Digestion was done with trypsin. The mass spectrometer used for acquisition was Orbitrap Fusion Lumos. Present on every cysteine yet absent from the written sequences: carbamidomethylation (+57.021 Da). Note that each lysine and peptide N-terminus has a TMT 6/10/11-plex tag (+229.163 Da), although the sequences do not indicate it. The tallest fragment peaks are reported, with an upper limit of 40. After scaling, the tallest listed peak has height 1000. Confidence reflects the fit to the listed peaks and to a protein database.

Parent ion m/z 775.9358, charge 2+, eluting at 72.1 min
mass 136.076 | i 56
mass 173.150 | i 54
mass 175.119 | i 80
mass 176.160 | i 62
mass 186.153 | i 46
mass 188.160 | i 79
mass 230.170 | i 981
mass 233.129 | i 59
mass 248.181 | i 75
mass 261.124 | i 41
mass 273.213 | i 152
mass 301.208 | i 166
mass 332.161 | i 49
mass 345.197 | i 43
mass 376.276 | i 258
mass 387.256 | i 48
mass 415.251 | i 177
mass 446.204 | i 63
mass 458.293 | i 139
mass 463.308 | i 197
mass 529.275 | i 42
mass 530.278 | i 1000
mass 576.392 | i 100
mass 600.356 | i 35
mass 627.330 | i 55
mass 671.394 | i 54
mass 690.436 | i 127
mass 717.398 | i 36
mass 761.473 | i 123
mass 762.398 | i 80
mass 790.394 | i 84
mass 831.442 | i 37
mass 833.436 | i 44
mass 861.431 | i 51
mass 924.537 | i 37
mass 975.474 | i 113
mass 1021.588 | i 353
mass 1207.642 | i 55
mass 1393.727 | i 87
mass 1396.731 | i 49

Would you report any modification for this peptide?
None.

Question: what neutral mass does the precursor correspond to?
1549.857 Da, from (m/z − 1.00728) × 2.

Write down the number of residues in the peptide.
Its length is 10 residues.

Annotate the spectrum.
  136.076 Y immonium
  230.170 whole tag
  233.129 internal PY-CO
  261.124 internal PY
  273.213 a1
  301.208 b1
  332.161 internal PYA
  376.276 y1
  387.256 a2
  415.251 b2
  446.204 internal PYAN
  463.308 y2
  530.278 b3
  576.392 y3
  627.330 b4
  690.436 y4
  761.473 y5
  762.398 a5
  790.394 b5
  833.436 a6
  861.431 b6
  924.537 y6
  975.474 b7
  1021.588 y7

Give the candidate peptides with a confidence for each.
ANDPYANLSK (prob. 99%)

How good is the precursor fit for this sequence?
The deviation from the calculated m/z of 775.9326 is +4.2 ppm.